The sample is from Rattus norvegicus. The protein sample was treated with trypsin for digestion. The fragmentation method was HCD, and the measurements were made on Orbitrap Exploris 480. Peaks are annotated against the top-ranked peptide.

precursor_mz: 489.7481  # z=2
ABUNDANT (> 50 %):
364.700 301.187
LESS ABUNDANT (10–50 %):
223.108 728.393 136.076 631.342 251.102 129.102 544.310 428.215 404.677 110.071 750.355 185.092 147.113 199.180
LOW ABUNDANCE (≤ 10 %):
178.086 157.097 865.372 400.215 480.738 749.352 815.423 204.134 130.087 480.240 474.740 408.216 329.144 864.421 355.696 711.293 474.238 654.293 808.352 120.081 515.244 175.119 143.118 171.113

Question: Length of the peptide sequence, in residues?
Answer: The peptide is 10 residues long.

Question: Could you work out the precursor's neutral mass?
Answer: Neutral mass = 2 × (m/z − 1.00728) = 977.482 Da.

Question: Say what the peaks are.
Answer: 129.10 [y1-H2O], 130.09 [y1-NH3], 136.08 [imm Y], 147.11 [y1], 157.10 [internal-GV], 185.09 [internal-SP], 204.13 [y2], 223.11 [a2], 251.10 [b2], 301.19 [y3], 329.14 [internal-PSSG], 355.70 [y8-H2O++], 364.70 [y8++], 408.22 [y9++], 428.22 [internal-PSSGV], 480.74 [precursor-H2O++], 544.31 [y6], 631.34 [y7], 728.39 [y8], 815.42 [y9]

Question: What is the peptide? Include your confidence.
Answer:
* YSPSSGVPGK [high]

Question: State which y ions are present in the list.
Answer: y1, y2, y3, y6, y7, y8 and y9.

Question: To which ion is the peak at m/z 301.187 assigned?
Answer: The m/z 301.187 peak is y3, meaning the last 3 residues (PGK), charge 1+.

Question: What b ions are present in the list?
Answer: b2.

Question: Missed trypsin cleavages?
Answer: No site was missed.